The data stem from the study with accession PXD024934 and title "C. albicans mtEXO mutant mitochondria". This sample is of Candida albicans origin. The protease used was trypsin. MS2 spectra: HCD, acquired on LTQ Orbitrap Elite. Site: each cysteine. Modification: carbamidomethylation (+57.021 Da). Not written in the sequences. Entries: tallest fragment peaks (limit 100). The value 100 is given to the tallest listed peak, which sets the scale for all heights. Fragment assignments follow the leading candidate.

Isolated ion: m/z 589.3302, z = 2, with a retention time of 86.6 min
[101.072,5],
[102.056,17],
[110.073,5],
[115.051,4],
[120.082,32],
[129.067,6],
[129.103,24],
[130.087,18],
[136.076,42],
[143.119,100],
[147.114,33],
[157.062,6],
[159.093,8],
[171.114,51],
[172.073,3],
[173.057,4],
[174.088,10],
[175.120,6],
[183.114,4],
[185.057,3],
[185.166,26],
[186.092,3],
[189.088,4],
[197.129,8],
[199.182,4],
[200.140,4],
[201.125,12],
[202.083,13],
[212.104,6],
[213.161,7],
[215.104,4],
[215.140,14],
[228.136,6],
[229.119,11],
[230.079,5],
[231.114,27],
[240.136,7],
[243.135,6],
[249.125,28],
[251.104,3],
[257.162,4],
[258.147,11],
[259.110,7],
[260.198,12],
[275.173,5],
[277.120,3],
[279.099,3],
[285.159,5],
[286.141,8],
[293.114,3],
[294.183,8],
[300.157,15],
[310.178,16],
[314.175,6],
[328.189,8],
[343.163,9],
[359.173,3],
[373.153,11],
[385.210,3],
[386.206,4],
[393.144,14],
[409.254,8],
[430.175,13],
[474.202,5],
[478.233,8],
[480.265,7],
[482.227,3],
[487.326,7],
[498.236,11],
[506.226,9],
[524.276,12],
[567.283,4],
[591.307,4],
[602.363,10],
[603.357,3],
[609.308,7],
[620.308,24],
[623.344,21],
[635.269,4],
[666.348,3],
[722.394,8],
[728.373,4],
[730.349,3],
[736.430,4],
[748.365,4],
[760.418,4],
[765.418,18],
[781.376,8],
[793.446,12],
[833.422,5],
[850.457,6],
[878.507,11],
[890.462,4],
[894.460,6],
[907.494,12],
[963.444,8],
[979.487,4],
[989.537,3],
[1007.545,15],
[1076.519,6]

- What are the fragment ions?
  147.114	y(1) +K
260.198	y(2) +I
487.326	y(4) +NI
765.418	y(6) +YD
878.507	y(7) +L
1007.545	y(8) +E
171.114	b(2) +AV
300.157	b(3) +E
129.103	y(1)-18
130.087	y(1)-17
989.537	y(8)-18
143.119	a(2)
343.163	internal DNI
393.144	internal YDN
506.226	internal LYDN
102.056	E immonium
136.076	Y immonium

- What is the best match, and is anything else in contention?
  AVELYDNIIK - high